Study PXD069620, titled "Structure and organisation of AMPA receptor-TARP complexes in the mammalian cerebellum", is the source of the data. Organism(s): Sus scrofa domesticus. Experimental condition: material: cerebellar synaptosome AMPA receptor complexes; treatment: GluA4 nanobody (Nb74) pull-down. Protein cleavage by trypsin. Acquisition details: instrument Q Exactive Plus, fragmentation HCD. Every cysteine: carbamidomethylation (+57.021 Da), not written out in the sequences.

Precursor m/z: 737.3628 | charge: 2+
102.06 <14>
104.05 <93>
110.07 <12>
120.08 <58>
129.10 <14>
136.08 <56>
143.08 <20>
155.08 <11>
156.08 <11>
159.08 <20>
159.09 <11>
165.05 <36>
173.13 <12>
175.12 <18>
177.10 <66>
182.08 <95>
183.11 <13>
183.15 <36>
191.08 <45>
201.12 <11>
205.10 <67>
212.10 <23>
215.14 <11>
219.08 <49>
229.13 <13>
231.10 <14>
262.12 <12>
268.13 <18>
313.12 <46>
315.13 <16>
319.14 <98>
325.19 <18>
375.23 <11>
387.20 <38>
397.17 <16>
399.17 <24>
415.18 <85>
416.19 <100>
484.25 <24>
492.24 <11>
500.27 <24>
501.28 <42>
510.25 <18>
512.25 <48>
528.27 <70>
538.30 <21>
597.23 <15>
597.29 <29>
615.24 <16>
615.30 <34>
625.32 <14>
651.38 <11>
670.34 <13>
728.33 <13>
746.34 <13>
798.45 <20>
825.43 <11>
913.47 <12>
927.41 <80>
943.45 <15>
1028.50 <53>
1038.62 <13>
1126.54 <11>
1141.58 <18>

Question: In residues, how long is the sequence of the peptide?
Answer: Its length is 13 residues.

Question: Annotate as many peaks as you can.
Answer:
120.08: imm F
136.08: imm Y
159.08: b(2)
175.12: y(1)
315.13: b(4)-H2O
375.23: y(3)
538.30: y(4)
651.38: y(5)
798.45: y(6)
913.47: y(7)
1028.50: y(8)
1141.58: y(9)

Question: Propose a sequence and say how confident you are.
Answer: TGSSIDDFIYSLR, probability 99%